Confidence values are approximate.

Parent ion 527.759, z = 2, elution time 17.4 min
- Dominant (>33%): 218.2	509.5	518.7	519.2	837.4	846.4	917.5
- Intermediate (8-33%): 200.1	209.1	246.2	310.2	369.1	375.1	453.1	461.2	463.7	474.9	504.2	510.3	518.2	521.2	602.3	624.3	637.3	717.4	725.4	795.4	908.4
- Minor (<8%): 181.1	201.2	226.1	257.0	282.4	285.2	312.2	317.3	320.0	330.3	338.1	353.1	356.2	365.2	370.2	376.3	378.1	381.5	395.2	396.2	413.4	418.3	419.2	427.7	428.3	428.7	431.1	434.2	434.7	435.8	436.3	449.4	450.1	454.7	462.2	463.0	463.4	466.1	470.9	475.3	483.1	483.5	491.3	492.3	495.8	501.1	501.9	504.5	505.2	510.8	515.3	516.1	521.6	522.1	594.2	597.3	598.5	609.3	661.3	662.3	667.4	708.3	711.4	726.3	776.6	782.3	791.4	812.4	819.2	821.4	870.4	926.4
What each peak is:
ion	m/z
y(2) +AK	218.2
y(4) +AE	418.3
y(6) +AL	602.3
y(7) +D	717.4
y(8) +E	846.4
y(9) +A	917.5
b(2) +HA	209.1
b(3) +E	338.1
b(4) +D	453.1
b(6) +AL	637.3
b(7) +A	708.3
b(8) +E	837.4
b(9) +A	908.4
y(2)-H2O	200.1
a(2)	181.1
a(3)	310.2
p-H2O++	518.7
Candidate: HAEDALAEAK [secure]
PTMs: none
Share of listed intensity explained: 41%
Backbone bonds with an ion: 8 of 9
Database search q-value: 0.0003
Taxon: Prymnesium parvum
Measured neutral mass: 1053.503 Da

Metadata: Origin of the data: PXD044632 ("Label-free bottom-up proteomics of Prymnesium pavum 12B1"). The origin of the sample is Prymnesium parvum. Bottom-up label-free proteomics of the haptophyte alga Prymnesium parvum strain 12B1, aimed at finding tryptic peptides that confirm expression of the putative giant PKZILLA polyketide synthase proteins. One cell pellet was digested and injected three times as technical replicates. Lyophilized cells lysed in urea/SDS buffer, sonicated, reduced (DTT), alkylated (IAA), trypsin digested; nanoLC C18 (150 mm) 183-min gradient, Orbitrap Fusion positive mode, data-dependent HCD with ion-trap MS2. Recorded for this sample: strain: 12B1; material: lyophilized cell pellet; extract: tryptic peptides (urea/SDS lysate). Proteins were proteolysed with trypsin. Precursors were fragmented using CID; instrument: Orbitrap Fusion. Expect fragment mass errors of up to 0.5 m/z.